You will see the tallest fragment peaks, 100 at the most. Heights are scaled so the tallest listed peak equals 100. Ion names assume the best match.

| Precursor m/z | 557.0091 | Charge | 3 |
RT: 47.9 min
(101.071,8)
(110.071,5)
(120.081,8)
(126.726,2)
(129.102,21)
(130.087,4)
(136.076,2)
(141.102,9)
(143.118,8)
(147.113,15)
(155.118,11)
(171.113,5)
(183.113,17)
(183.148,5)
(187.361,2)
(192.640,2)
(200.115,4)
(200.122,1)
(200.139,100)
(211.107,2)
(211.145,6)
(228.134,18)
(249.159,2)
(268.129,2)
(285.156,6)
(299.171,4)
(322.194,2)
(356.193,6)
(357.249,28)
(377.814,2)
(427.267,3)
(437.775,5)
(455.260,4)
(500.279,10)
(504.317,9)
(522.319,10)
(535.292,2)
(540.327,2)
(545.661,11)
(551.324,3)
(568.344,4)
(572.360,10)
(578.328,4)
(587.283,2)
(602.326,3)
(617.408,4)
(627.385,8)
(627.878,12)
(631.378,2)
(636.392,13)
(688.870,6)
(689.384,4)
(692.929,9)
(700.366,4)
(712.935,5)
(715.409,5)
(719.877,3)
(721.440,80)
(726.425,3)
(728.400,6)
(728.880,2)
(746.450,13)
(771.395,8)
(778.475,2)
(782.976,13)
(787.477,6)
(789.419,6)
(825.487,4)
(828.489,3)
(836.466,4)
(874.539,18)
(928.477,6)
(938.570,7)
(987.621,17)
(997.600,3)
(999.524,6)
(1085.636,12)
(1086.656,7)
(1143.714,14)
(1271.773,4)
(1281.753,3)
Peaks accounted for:
m/z 200.139: a2
m/z 721.440: y13 2+
m/z 357.249: y3
m/z 129.102: y1-H2O
m/z 874.539: y7
m/z 228.134: b2
m/z 987.621: y8
m/z 147.113: y1
m/z 1143.714: y10
m/z 746.450: y6
m/z 636.392: y11 2+
m/z 627.878: y11-NH3 2+
m/z 572.360: y10 2+
m/z 692.929: y12 2+
m/z 504.317: y4
m/z 120.081: imm F
m/z 627.385: y11-H2O 2+
m/z 101.071: imm Q
m/z 143.118: IG-CO internal
m/z 211.145: PI internal
m/z 356.193: GLQG internal
m/z 285.156: b3
m/z 171.113: IG internal
m/z 712.935: y13-NH3 2+
m/z 437.775: y7 2+
m/z 183.148: PI-CO internal
m/z 299.171: GLQ internal
m/z 617.408: y5
m/z 1271.773: y11
m/z 130.087: y1-NH3
m/z 551.324: prec-NH3 3+
m/z 268.129: b3-NH3
m/z 211.107: b2-NH3
Best match: NIGLQGVLKEIFPIK [99%]
Theoretical neutral mass: 1667.9974 Da
Bond coverage: 11 of 14
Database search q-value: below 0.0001
Protein: DNA-directed RNA polymerase subunit beta (rpoB, B2UQY2)
Position in protein: 42-56
Organism: Akkermansia muciniphila
Order taken from the database: N1-I2, G6-V7, P13-I14

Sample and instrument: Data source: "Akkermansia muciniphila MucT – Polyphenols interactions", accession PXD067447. The sample was sourced from Akkermansia muciniphila ATCC BAA-835. Peptides were produced with trypsin as the protease. Spectra were acquired by HCD fragmentation; the instrument was Orbitrap Exploris 480.